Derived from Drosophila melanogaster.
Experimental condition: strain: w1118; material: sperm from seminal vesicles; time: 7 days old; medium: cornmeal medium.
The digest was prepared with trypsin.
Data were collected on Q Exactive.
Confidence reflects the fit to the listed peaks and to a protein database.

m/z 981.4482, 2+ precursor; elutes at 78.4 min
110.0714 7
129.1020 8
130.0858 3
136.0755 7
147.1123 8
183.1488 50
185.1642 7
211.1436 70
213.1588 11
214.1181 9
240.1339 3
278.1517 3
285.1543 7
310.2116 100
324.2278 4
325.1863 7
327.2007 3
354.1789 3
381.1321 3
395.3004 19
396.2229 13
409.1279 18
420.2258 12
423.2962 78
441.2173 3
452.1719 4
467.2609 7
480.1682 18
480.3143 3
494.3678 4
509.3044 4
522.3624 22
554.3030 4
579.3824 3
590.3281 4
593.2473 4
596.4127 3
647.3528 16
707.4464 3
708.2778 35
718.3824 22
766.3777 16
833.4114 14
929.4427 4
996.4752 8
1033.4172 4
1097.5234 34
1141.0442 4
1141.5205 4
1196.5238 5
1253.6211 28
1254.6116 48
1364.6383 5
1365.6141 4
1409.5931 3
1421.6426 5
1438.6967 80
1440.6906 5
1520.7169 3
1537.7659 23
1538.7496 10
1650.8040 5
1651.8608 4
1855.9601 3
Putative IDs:
  (-17.03)-QC(+57.02)HALDPDLYPDLYMK [highly likely, 90%]
PTMs: cyclisation to pyroglutamate on the N-terminus and carbamidomethylation on C2 | Calculated monoisotopic mass: 1960.8699 Da | Matched intensity: 21% | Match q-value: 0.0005 | Protein: AT14039p (Pykl4, Q9VVH0) | Organism: Drosophila melanogaster | Measured neutral mass: 1960.882 Da | Order taken from the database: Q1-H3, P7-L9, P11-D12
Fragment assignments: imm H at 110.07, y1-H2O at 129.10, y1-NH3 at 130.09, imm Y at 136.08, y1 at 147.11, y2 at 278.15, a3 at 381.13, b3 at 409.13, y3 at 441.22, b8-NH3^2+ at 452.17, b4 at 480.17, y4 at 554.30, b5 at 593.25, b6 at 708.28, y6 at 766.38, y7 at 929.44, b10 at 1196.52, y10 at 1254.61